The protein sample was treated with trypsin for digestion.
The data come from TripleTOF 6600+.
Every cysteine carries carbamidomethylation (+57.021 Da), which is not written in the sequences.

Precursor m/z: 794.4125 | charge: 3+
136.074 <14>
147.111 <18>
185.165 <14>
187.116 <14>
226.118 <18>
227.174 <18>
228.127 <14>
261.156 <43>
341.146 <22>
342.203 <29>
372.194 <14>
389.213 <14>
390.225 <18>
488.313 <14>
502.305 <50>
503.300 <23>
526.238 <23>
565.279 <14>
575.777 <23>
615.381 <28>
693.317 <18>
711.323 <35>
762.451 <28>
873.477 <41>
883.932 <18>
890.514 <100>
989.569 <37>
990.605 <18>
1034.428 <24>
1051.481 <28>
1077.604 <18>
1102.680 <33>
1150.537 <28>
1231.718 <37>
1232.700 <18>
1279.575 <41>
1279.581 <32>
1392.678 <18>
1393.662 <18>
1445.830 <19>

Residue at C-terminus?
Lysine, written K.

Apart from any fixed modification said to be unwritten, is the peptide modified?
None to report.

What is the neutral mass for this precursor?
Computed: 2380.216 Da. Method: (m/z − 1.00728) × 3.

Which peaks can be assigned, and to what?
890.514 is y7 | 502.305 is y4 | 261.156 is y2 | 873.477 is y7-NH3 | 1279.575 is b11 | 989.569 is y8 | 1231.718 is y10 | 711.323 is b6 | 1102.680 is y9 | 342.203 is internal VEL | 615.381 is y5 | 762.451 is y6 | 1051.481 is b9 | 1150.537 is b10 | 1034.428 is b9-NH3 | 526.238 is b9++ | 575.777 is b10++ | 341.146 is internal PQD | 147.111 is y1 | 226.118 is internal PQ | 227.174 is internal IL | 693.317 is b6-H2O | 883.932 is b15++ | 1392.678 is b12 | 372.194 is y3-NH3 | 389.213 is y3

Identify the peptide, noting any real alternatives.
MLHQSNPQDVELVQFILQNK
How sure: confident, 99%

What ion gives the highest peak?
The peak at m/z 890.514 is assigned to y7, which represents the last 7 residues (QFILQNK), charge 1+.

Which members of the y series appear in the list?
y1, y2, y3, y4, y5, y6, y7, y8, y9 and y10.

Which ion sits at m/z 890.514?
The ion y7 accounts for m/z 890.514: the last 7 residues (QFILQNK), charge 1+.

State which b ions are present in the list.
b6, b9, b10, b11, b12 and b15.